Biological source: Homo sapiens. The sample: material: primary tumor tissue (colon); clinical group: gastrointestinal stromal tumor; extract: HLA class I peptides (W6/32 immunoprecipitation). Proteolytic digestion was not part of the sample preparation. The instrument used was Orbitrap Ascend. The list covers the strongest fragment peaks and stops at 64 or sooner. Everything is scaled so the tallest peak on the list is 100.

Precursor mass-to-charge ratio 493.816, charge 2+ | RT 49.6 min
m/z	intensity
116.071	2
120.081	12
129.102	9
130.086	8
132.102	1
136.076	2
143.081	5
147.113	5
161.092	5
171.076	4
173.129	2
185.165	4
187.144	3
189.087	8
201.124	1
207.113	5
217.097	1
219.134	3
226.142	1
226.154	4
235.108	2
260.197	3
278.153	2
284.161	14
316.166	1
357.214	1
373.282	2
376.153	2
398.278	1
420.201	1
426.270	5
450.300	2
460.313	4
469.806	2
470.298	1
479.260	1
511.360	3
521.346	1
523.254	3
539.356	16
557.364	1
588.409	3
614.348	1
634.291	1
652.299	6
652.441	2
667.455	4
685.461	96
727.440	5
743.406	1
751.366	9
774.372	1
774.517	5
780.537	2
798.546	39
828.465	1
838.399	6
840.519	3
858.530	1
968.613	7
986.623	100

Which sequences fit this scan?
  STLPKSLLK	confident

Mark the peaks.
147.113 -> y1, 260.197 -> y2, 373.282 -> y3, 460.313 -> y4, 588.409 -> y5, 685.461 -> y6, 798.546 -> y7, 450.300 -> y8^2+, 189.087 -> b2, 614.348 -> b6, 727.440 -> b7, 840.519 -> b8, 129.102 -> y1-18, 130.086 -> y1-17, 667.455 -> y6-18, 780.537 -> y7-18, 171.076 -> b2-18, 284.161 -> b3-18, 161.092 -> a2, 986.623 -> parent, 173.129 -> internal SL-28, 201.124 -> internal SL, 226.154 -> internal PK, 426.270 -> internal LPKS, 539.356 -> internal PKSLL

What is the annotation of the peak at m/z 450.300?
The ion observed at m/z 450.300 is y8^2+. It represents the last 8 residues (TLPKSLLK), charge 2+.

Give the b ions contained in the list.
b2, b6, b7 and b8.